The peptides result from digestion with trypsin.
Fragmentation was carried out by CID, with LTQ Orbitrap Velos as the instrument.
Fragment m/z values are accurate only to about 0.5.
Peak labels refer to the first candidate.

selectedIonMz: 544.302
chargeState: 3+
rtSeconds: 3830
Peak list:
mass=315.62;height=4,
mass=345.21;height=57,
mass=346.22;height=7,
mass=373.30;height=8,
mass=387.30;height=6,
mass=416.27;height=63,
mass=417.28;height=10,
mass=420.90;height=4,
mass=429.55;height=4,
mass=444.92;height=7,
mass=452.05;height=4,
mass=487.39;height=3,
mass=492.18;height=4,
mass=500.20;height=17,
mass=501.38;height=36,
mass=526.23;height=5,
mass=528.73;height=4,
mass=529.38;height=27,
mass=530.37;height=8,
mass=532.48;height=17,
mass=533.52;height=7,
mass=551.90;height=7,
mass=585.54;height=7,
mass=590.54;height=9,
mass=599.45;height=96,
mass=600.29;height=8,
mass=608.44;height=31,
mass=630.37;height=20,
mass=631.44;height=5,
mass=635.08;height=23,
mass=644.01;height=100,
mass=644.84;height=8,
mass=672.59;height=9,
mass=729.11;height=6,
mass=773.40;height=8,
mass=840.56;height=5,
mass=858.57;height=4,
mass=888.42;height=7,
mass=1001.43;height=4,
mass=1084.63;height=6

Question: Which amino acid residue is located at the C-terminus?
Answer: Arginine [R].

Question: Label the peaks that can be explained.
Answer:
345.21  y3
416.27  y4
529.38  y5
630.37  y6
315.62  y6++
858.57  y8
773.40  b7
387.30  b7++
888.42  b8
444.92  b8++
1001.43  b9
501.38  b9++
551.90  b10++
608.44  b11++
644.01  b12++
672.59  b13++
729.11  b14++
840.56  y8-H2O
420.90  y8-H2O++
1084.63  b10-H2O
599.45  b11-H2O++
635.08  b12-H2O++
417.28  y4 isotope
530.37  y5 isotope
631.44  y6 isotope

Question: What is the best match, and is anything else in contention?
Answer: DGTRFPVDLTIAGIR
Match probability: 99%

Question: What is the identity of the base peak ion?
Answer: Identity of m/z 644.01: b12++ - the first 12 residues (DGTRFPVDLTIA), charge 2+.

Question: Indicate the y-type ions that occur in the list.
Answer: y3, y4, y5, y6 and y8.

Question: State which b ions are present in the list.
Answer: b7, b8, b9, b10, b11, b12, b13 and b14.

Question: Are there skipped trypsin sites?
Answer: The missed-cleavage count is 1, with no cut after R4.